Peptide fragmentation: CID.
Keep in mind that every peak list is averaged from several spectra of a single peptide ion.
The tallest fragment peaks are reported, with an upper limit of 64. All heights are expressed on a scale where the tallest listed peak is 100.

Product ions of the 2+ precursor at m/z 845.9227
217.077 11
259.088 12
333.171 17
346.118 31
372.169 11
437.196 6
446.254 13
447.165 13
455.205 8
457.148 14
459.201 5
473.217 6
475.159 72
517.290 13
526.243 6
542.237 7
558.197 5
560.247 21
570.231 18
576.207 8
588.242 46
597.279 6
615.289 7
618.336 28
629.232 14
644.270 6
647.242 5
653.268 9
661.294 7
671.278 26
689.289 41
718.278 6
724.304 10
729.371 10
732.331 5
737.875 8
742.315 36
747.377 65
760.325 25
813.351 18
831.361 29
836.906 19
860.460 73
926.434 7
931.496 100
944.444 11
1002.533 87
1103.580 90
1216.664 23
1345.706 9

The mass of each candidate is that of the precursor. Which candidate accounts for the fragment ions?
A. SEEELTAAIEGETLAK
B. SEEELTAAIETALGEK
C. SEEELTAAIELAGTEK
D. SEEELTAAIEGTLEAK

Which one? B, SEEELTAAIETALGEK. Series b and y, matched ions: 17 for A, 20 for B, 17 for C and 17 for D.

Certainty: 0.99
Assignments: b2+ (217.077), EE internal (259.088), y3+ (333.171), b3+ (346.118), EEL internal (372.169), y4+ (446.254), a4+ (447.165), b4-H2O+ (457.148), EELT internal (473.217), b4+ (475.159), y5+ (517.290), a5+ (560.247), b5-H2O+ (570.231), b5+ (588.242), y6+ (618.336), a6+ (661.294), b6-H2O+ (671.278), b6+ (689.289), y7-H2O+ (729.371), a7+ (732.331), y14++ (737.875), b7-H2O+ (742.315), y7+ (747.377), b7+ (760.325), b8-H2O+ (813.351), b8+ (831.361), precursor-H2O++ (836.906), y8+ (860.460), b9-H2O+ (926.434), y9+ (931.496), b9+ (944.444), y10+ (1002.533), y11+ (1103.580), y12+ (1216.664), y13+ (1345.706)